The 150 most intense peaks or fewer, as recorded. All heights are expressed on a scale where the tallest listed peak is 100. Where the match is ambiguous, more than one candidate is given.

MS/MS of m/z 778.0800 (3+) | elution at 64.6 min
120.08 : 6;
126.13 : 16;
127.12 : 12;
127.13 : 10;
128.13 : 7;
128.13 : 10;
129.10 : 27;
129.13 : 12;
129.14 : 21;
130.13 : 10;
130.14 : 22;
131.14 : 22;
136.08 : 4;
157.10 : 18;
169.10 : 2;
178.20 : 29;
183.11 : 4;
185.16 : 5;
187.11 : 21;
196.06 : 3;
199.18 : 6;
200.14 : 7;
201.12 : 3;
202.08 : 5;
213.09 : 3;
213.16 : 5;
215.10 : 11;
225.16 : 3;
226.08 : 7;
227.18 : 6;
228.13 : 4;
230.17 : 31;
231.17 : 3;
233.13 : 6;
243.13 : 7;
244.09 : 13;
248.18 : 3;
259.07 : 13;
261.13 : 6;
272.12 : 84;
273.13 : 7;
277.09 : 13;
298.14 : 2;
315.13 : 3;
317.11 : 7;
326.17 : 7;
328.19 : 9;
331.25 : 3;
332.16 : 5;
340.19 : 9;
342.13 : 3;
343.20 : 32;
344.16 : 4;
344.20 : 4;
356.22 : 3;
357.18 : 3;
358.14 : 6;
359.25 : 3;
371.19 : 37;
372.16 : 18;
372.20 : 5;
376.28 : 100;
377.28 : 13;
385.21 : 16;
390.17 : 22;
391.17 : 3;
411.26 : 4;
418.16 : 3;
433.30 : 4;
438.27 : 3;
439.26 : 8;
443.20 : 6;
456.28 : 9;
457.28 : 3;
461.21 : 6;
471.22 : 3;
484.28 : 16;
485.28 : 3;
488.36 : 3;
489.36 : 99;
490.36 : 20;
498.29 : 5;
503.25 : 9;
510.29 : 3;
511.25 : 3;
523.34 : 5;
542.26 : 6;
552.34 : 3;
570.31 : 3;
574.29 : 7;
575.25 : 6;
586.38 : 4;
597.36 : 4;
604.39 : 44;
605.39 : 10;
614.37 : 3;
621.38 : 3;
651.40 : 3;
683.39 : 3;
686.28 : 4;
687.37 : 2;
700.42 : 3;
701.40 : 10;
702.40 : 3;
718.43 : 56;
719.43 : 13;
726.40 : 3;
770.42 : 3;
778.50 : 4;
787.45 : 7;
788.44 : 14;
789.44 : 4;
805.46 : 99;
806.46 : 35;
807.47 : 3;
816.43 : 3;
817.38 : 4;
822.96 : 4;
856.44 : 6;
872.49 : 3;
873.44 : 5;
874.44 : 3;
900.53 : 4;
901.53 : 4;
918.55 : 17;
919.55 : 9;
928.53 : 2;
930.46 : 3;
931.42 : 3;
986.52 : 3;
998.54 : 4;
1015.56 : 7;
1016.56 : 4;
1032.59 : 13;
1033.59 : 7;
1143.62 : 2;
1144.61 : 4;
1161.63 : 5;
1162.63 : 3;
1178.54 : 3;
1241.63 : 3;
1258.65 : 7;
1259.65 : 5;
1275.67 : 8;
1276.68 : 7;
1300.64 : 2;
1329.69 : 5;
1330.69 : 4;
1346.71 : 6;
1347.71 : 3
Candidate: GVDVIIEM(ox)LANENLSNDLK(tmt)
Probability: 0.99
Elemental formula: C97[13C]4H171N24[15N]O35S | Theoretical neutral mass: 2331.2195 Da | Share of listed intensity explained: 84% | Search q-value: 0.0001 | Protein match: Quinone oxidoreductase (Cryz, P47199) | Organism: Mus musculus | Precursor neutral mass: 2331.218 Da | Residues whose order the peaks leave open: G1-V2
Peak labels: 126.13 -> reporter; 127.12 -> reporter; 127.13 -> reporter; 128.13 -> reporter; 128.13 -> reporter; 129.13 -> reporter; 129.14 -> reporter; 130.13 -> reporter; 130.14 -> reporter; 131.14 -> reporter; 157.10 -> b2; 183.11 -> LS-H2O internal; 185.16 -> VI-CO internal; 187.11 -> VD-CO internal; 199.18 -> II-CO internal; 200.14 -> NL-CO internal; 201.12 -> LS internal; 202.08 -> SN internal; 213.16 -> VI internal; 215.10 -> VD internal; 226.08 -> NE-H2O internal; 227.18 -> II internal; 228.13 -> NL internal; 230.17 -> whole tag; 231.17 -> whole tag iso1; 233.13 -> M(ox)L-CO internal; 243.13 -> IE internal; 244.09 -> NE internal; 259.07 -> EM(ox)-H2O internal; 261.13 -> M(ox)L internal; 272.12 -> b3; 273.13 -> b3 iso1; 277.09 -> EM(ox) internal; 315.13 -> ANE internal; 317.11 -> SND internal; 328.19 -> DVI internal; 332.16 -> M(ox)LA internal; 343.20 -> a4; 344.20 -> a4 iso1; 356.22 -> IIE internal; 357.18 -> ENL internal; 358.14 -> NEN internal; 359.25 -> y1-NH3; 371.19 -> b4; 372.16 -> IEM(ox)-H2O internal; 372.20 -> b4 iso1; 376.28 -> y1; 377.28 -> y1 iso1; 390.17 -> IEM(ox) internal; 391.17 -> IEM(ox) internal iso1; 456.28 -> a5; 457.28 -> a5 iso1; 461.21 -> EM(ox)LA internal; 471.22 -> NENL internal; 484.28 -> b5; 485.28 -> b5 iso1; 489.36 -> y2; 490.36 -> y2 iso1; 503.25 -> IIEM(ox) internal; 586.38 -> y3-H2O; 597.36 -> b6; 604.39 -> y3; 605.39 -> y3 iso1; 700.42 -> y4-H2O; 701.40 -> y4-NH3; 702.40 -> y4-NH3 iso1; 718.43 -> y4; 719.43 -> y4 iso1; 726.40 -> b7; 787.45 -> y5-H2O; 788.44 -> y5-NH3; 789.44 -> y5-NH3 iso1; 805.46 -> y5; 806.46 -> y5 iso1; 807.47 -> y5 iso2; 873.44 -> b8; 874.44 -> b8 iso1; 900.53 -> y6-H2O; 901.53 -> y6-NH3; 918.55 -> y6; 919.55 -> y6 iso1; 986.52 -> b9; 1015.56 -> y7-NH3; 1016.56 -> y7-NH3 iso1; 1032.59 -> y7; 1033.59 -> y7 iso1; 1143.62 -> y8-H2O; 1144.61 -> y8-NH3; 1161.63 -> y8; 1162.63 -> y8 iso1; 1258.65 -> y9-NH3; 1259.65 -> y9-NH3 iso1; 1275.67 -> y9; 1276.68 -> y9 iso1; 1300.64 -> b12; 1329.69 -> y10-NH3; 1330.69 -> y10-NH3 iso1; 1346.71 -> y10; 1347.71 -> y10 iso1

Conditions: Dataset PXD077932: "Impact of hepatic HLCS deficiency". Material from Mus musculus was analysed. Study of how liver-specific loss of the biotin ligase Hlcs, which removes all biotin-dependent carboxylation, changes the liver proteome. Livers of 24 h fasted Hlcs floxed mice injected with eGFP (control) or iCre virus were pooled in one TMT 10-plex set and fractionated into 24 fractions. Conditions of this sample: run type: fraction series; material: liver; genotype: Hlcs floxed; time: 24 h fasted; tmt mix: eGFP-injected control and iCre-injected Hlcs liver knockout; fraction: 1. The protease used was trypsin. MS/MS on Orbitrap Fusion Lumos, fragmentation by HCD.